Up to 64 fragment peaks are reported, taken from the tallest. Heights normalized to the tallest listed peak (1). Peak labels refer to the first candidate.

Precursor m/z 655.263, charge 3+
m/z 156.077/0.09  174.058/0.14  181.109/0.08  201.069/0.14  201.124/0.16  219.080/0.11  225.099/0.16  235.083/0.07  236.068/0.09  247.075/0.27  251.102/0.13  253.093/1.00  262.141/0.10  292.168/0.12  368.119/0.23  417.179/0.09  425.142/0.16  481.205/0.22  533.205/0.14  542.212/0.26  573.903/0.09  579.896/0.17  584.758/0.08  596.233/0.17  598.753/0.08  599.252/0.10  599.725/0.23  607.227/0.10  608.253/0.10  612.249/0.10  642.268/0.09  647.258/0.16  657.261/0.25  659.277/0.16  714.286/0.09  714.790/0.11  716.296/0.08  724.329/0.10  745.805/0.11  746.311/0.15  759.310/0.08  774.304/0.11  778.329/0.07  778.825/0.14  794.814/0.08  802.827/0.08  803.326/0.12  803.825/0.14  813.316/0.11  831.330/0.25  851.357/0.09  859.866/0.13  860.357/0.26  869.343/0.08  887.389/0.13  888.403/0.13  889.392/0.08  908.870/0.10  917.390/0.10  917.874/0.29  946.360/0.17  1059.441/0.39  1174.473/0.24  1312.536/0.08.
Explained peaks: none
Call: unidentified
Measured neutral mass: 1962.767 Da

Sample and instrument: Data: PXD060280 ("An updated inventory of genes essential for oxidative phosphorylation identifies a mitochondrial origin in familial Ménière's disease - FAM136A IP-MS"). Material from Homo sapiens was analysed. Cleavage enzyme: trypsin. Instrument = Orbitrap Exploris 480; fragmentation = HCD.